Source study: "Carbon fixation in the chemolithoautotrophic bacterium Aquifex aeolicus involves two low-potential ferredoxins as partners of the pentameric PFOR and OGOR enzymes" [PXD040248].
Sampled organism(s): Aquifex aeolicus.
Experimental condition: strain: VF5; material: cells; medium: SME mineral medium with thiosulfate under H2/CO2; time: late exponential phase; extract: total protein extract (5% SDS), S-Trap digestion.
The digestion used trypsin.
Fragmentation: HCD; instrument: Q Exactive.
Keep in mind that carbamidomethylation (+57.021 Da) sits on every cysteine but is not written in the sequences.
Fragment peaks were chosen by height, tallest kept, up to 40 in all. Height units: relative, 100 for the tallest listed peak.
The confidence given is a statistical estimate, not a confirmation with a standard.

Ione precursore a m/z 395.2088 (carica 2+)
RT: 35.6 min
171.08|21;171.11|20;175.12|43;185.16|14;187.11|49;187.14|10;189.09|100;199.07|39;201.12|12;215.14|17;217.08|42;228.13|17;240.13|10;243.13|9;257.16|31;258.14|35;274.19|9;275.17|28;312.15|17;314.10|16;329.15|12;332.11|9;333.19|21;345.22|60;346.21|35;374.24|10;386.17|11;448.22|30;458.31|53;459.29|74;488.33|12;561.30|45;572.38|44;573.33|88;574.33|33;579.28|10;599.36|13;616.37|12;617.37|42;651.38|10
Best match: DTDIAVR
Confidence: near certain
Monoisotopic mass: 788.4028 Da | Cleavages seen: 5 of 6 | Protein match: Probable 2,3-bisphosphoglycerate-independent phosphoglycerate mutase (apgM, O66820) | Position in protein: 99-105 | Species: Aquifex aeolicus | Precursor neutral mass: 788.403 Da
Fragment annotation:
171.08|21 (?);171.11|20 (int. AV);175.12|43 (y(1)+);185.16|14 (?);187.11|49 (?);187.14|10 (?);189.09|100 (a(2)+);199.07|39 (b(2)-H2O+);201.12|12 (?);215.14|17 (?);217.08|42 (b(2)+);228.13|17 (?);240.13|10 (?);243.13|9 (?);257.16|31 (y(2)-NH3+);258.14|35 (?);274.19|9 (y(2)+);275.17|28 (?);312.15|17 (?);314.10|16 (b(3)-H2O+);329.15|12 (?);332.11|9 (b(3)+);333.19|21 (?);345.22|60 (y(3)+);346.21|35 (?);374.24|10 (?);386.17|11 (?);448.22|30 (?);458.31|53 (y(4)+);459.29|74 (?);488.33|12 (?);561.30|45 (?);572.38|44 (?);573.33|88 (y(5)+);574.33|33 (?);579.28|10 (?);599.36|13 (?);616.37|12 (?);617.37|42 (?);651.38|10 (?)